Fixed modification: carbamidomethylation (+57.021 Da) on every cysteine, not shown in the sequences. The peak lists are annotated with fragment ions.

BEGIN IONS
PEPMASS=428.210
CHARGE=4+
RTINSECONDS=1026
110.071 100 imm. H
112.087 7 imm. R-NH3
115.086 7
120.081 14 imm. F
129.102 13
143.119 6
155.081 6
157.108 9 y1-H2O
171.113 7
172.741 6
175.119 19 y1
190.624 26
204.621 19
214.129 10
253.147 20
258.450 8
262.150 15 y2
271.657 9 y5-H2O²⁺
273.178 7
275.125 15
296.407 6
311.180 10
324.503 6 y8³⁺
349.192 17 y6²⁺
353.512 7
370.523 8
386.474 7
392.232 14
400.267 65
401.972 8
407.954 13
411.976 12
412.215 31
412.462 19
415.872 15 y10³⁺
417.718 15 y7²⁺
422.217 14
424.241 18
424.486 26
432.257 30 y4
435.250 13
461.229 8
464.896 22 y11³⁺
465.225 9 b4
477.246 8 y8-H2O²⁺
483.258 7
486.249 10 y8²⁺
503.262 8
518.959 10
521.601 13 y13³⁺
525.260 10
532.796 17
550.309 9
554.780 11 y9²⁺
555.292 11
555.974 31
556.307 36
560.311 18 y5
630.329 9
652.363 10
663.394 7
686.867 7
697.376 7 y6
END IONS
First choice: M(ox)GLFHHHHHQGLSR
Assignment confidence: very strong, 99%
Could also be: none in contention
Mods: oxidation on M1
Chemical formula: C74H108N28O18S
Intensity explained: 37%
Bond coverage: 11 of 13
Order not shown by the fragments: G2-L3, G11-L12

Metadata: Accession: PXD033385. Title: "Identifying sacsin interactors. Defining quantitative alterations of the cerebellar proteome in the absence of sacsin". Species listed for the study: Homo sapiens and Mus musculus. Sample details: strain: C57BL/6; material: cerebellum; genotype: Sacs knockout; extract: whole tissue lysate (8 M urea); method: Orbitrap Exploris 480. The proteins were cleaved with trypsin. Tandem mass spectra were obtained by HCD.